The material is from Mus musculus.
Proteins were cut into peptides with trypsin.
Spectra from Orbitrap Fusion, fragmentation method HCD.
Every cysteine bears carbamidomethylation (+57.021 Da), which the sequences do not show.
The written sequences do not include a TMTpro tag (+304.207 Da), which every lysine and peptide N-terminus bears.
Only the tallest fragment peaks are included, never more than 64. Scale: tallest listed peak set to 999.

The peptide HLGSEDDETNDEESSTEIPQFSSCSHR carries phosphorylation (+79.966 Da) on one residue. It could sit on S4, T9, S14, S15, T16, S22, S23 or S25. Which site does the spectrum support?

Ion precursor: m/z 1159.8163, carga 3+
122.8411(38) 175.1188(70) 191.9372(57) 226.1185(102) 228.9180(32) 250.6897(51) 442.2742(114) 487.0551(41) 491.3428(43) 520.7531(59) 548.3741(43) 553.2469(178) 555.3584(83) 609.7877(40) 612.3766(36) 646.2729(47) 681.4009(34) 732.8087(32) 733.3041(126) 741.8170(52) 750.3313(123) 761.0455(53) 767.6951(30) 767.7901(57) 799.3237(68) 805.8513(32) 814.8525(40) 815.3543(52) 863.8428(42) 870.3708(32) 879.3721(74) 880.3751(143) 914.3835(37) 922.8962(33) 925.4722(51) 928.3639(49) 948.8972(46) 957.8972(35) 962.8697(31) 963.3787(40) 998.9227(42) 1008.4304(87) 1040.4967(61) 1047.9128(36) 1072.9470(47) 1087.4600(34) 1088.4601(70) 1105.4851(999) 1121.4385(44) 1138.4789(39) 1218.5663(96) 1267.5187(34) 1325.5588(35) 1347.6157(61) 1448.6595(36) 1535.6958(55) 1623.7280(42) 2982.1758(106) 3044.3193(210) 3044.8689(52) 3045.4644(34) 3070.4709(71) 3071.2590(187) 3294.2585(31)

Site = S4; peptide = HLGS[+79.9663]EDDETNDEESSTEIPQFSSCSHR. With the modification on S4 there is a fit to b7+ at 1138.4789 and b8+ at 1267.5187; with it on T9 there is not. With the modification on S4 there is a fit to b11++ at 799.3237, b12++ at 863.8428 and b13++ at 928.3639; with it on S14 there is not. For b12++ at 863.8428, b13++ at 928.3639 and y13+ at 1535.6958, S4 gives a match and placement on S15 gives none.

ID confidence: 99%
Ions assigned:
175.1188 → y1+
226.1185 → int(PQ)
442.2742 → b1+
520.7531 → b7-H3PO4++
553.2469 → y9++
555.3584 → b2+
609.7877 → y10++
612.3766 → b3+
646.2729 → y5+
681.4009 → b4-H3PO4+
732.8087 → b10-H2O++
733.3041 → y6+
750.3313 → b11-H3PO4++
799.3237 → b11++
814.8525 → b12-H3PO4++
815.3543 → b12-H3PO4++ iso1
863.8428 → b12++
879.3721 → b13-H3PO4++
880.3751 → y7+
922.8962 → b14-H3PO4++
925.4722 → b6-H3PO4+
928.3639 → b13++
962.8697 → b14-H2O++
963.3787 → b14-H2O++ iso1
1008.4304 → y8+
1040.4967 → b7-H3PO4+
1088.4601 → y9-NH3+
1105.4851 → y9+
1121.4385 → b17-H2O++
1138.4789 → b7+
1218.5663 → y10+
1267.5187 → b8+
1347.6157 → y11+
1448.6595 → y12+
1535.6958 → y13+